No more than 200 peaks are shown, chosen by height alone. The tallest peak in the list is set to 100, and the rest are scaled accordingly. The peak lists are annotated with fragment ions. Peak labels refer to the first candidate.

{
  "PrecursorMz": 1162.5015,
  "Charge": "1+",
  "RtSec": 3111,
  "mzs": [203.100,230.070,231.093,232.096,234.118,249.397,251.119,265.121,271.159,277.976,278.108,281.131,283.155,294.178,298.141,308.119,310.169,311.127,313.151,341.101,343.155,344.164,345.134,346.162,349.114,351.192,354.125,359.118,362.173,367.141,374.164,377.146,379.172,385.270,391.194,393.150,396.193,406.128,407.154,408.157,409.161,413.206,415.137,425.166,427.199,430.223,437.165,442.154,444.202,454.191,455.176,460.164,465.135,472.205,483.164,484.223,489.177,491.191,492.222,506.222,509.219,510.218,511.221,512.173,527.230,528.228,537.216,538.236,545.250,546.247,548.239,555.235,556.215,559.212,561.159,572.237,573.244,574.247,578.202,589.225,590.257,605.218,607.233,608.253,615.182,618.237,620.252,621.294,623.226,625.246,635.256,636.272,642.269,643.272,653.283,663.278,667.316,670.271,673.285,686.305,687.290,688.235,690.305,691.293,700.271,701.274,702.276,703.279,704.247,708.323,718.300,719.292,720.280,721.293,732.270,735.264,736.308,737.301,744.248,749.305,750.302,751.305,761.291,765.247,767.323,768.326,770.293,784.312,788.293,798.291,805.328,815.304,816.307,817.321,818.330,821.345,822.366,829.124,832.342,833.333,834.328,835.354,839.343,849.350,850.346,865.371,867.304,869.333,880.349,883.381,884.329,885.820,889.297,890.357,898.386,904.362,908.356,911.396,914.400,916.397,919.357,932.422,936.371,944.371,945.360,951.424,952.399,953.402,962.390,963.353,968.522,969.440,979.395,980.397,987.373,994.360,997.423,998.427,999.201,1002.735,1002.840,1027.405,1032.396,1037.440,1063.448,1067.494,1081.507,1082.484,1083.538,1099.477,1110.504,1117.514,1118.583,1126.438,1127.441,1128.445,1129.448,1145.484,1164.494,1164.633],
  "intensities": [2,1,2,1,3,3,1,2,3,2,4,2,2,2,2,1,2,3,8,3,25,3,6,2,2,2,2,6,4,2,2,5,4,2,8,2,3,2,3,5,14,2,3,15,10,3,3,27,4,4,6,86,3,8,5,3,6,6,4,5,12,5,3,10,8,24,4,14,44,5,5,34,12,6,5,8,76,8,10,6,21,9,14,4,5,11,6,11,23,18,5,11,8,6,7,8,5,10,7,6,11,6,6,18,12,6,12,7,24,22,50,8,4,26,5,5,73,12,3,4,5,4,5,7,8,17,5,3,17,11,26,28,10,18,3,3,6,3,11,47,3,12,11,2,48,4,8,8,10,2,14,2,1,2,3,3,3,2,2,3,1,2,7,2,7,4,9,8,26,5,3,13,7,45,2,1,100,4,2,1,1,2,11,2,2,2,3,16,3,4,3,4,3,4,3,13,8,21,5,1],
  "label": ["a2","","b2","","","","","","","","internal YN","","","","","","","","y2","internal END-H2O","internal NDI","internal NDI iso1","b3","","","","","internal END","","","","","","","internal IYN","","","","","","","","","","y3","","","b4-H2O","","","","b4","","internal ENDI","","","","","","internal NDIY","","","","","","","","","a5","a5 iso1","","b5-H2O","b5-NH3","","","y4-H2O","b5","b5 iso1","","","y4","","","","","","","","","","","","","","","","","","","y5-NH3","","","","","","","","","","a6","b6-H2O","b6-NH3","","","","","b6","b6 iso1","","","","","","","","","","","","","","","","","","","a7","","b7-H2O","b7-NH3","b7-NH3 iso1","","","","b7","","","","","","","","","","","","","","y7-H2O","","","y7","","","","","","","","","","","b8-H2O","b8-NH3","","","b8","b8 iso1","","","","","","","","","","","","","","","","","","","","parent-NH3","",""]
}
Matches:
1. TENDIYNFF: confident
Modified residues: none | Error: -3.1 ppm | Share of listed intensity explained: 46% | Bond coverage: 7 of 8 | Order not shown by the fragments: T1-E2

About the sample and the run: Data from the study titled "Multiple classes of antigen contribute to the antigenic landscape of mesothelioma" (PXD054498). Derived from Homo sapiens. Peptides analyzed as is, no protease digest. Data were collected on Bruker Daltonics timsTOF series.